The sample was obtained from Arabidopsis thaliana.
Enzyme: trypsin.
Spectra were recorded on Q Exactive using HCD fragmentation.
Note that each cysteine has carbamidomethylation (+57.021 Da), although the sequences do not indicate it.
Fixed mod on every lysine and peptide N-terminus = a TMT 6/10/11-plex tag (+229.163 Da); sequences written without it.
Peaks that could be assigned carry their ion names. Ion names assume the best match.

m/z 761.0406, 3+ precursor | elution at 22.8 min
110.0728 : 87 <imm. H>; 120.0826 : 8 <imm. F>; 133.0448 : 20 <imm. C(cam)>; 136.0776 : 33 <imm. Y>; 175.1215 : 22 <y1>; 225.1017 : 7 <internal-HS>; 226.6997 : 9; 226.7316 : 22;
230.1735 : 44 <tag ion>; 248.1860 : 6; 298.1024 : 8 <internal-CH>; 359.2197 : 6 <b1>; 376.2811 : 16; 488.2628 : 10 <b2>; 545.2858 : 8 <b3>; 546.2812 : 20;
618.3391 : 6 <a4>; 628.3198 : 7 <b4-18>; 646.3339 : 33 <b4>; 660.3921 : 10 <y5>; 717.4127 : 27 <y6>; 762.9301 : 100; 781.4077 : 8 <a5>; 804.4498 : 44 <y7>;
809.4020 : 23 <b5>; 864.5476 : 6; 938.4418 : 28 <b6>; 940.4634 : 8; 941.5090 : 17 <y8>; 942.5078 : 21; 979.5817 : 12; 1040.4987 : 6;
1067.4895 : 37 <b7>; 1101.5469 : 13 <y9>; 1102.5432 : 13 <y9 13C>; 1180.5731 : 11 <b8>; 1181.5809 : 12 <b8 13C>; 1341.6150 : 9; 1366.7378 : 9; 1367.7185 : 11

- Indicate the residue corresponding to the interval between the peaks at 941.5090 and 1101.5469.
  The difference is 160.0379, which corresponds to cysteine (C) with carbamidomethylation, residue mass 160.0306.

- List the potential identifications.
  EEGTYEELCHSGPLFQR [secure]

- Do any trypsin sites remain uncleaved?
  Count: 0.